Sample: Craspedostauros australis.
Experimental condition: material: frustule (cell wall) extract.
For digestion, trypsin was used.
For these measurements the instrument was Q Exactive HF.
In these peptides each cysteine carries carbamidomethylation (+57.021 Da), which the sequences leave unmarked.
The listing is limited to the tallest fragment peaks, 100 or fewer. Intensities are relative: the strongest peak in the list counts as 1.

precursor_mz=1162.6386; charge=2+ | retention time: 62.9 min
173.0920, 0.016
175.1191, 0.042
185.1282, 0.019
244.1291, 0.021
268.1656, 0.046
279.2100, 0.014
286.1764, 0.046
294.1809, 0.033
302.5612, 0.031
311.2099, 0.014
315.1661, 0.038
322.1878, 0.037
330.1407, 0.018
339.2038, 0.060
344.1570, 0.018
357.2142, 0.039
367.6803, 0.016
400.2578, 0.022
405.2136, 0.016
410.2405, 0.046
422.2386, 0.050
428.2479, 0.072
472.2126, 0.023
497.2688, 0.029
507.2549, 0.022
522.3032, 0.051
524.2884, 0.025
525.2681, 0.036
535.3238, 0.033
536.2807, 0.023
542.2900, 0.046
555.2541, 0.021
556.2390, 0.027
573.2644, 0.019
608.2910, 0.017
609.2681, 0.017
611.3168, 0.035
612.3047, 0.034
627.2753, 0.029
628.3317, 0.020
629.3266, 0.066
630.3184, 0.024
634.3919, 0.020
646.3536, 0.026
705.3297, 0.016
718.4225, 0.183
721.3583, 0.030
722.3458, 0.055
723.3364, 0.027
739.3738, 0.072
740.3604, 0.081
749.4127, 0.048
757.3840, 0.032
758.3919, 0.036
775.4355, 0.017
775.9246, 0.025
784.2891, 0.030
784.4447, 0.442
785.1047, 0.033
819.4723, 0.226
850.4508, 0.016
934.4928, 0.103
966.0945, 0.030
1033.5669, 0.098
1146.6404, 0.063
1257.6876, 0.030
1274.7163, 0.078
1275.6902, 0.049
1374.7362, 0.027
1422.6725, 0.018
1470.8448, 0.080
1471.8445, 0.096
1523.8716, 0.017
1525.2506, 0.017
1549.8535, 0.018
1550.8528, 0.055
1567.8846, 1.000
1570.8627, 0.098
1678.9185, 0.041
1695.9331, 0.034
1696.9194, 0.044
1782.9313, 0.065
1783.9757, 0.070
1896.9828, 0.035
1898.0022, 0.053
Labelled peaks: 173.0920 = internal-TA; 175.1191 = y1; 185.1282 = b2; 244.1291 = internal-TAA; 268.1656 = b3-H2O; 286.1764 = b3; 294.1809 = internal-PPV; 322.1878 = y2; 330.1407 = internal-NSQ; 339.2038 = b4-H2O; 344.1570 = internal-AANS; 357.2142 = b4; 400.2578 = a5; 410.2405 = b5-H2O; 422.2386 = internal-QPPV; 428.2479 = b5; 522.3032 = y4; 524.2884 = b6-H2O; 525.2681 = b6-NH3; 535.3238 = internal-PPVQL; 542.2900 = b6; 611.3168 = b7-H2O; 612.3047 = b7-NH3; 629.3266 = b7; 634.3919 = internal-PPVQLV; 718.4225 = y6; 739.3738 = b8-H2O; 740.3604 = b8-NH3; 757.3840 = b8; 775.4355 = y14-H2O++; 775.9246 = y14-NH3++; 784.4447 = y14++; 819.4723 = y7; 934.4928 = y8; 1033.5669 = y9; 1146.6404 = y10; 1257.6876 = y11-NH3; 1274.7163 = y11; 1470.8448 = y13; 1471.8445 = y13 isotope; 1549.8535 = y14-H2O; 1550.8528 = y14-NH3; 1567.8846 = y14; 1678.9185 = y15-NH3; 1695.9331 = y15
Candidates:
* ALTAANSQPPVQLVDTPVSLFR (prob. 0.99)
Mods: none
Calculated mass: 2323.2536 Da
Error: +3.9 ppm
Matched intensity: 75%
Bond coverage: 17 of 21
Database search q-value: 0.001
Organism: Craspedostauros australis
Measured neutral mass: 2323.263 Da
Order taken from the database: A1-L2, P10-V11, P17-V18, S19-L20